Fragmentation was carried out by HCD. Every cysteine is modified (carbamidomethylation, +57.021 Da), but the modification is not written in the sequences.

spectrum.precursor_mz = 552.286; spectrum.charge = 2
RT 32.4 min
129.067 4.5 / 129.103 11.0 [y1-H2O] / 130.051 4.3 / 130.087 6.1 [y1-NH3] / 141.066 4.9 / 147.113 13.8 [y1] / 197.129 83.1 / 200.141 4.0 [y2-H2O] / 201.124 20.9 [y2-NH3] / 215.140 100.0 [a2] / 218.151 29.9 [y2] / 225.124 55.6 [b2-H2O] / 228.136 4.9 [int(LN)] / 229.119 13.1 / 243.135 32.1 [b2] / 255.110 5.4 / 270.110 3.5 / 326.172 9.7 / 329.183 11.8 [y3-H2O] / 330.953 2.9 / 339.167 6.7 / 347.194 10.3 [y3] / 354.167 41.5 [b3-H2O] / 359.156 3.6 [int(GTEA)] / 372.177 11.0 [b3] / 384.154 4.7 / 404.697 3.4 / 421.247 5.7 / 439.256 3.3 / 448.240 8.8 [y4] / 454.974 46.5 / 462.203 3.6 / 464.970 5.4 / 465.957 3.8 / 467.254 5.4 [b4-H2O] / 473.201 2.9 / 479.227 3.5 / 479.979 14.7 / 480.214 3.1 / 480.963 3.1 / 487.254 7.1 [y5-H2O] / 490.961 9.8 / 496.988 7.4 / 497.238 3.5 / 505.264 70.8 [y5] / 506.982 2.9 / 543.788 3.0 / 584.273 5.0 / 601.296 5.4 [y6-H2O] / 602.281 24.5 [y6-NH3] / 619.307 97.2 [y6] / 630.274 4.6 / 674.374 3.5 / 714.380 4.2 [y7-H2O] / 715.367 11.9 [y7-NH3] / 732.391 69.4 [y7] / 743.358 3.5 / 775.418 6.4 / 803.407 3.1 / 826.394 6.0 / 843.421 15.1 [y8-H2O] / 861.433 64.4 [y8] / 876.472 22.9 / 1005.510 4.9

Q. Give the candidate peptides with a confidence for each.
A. ELELNGTEAK
Confidence: almost certain

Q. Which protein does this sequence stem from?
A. Complement component 1 Q subcomponent-binding protein, mitochondrial (C1QBP, Q07021), residues 110 to 119.

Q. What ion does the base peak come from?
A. m/z 215.140 = a2; the first 2 residues (EL), charge 1+, minus CO.